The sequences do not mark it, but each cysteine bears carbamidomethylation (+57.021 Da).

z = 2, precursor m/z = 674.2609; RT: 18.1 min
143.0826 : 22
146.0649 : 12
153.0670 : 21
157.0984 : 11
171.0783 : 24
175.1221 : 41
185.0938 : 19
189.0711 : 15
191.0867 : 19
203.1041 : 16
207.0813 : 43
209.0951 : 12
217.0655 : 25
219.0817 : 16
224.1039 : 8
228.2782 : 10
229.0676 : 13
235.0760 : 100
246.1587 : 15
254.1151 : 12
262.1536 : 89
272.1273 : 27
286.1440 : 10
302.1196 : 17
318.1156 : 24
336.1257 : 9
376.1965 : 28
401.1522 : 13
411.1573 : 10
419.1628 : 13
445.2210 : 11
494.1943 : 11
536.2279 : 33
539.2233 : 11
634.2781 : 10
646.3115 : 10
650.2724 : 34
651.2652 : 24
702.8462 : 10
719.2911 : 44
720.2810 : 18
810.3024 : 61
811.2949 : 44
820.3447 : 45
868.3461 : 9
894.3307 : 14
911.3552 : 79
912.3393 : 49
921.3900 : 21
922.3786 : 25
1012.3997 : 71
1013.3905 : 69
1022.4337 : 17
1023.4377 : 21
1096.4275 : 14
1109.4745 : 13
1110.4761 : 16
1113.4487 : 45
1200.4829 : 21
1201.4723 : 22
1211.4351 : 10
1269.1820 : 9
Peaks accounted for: 175.1221 (y1 +R), 262.1536 (y2 +S), 376.1965 (y3 +N), 536.2279 (y4 +C), 650.2724 (y5 +N), 810.3024 (y6 +C), 911.3552 (y7 +T), 1012.3997 (y8 +T), 1113.4487 (y9 +T), 1200.4829 (y10 +S), 235.0760 (b2 +M[Oxidation]S), 336.1257 (b3 +T), 894.3307 (y7-NH3), 1096.4275 (y9-NH3), 171.0783 (b2-CH4SO), 217.0655 (b2-H2O), 272.1273 (b3-CH4SO), 318.1156 (b3-H2O), 419.1628 (b4-H2O), 207.0813 (a2), 185.0938 (internal TT-H2O), 203.1041 (internal TT)
Putative peptide: M[Oxidation]STTTCNCNSR (99%)
Modifications: oxidation on M1 | Monoisotopic mass: 1346.5013 Da | Precursor error: +4.4 ppm | Intensity explained: 52% | Bond coverage: 10 of 10 | Order not fixed by the main ion series: none

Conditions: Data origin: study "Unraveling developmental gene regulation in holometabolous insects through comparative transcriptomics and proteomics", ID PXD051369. In terms of species, the sample is from Bombyx mori. Sample conditions: material: whole animal; time: egg, freshly laid (white); stage: egg. The digest was prepared with trypsin. Spectra were acquired by HCD fragmentation; the instrument was Orbitrap Exploris 480.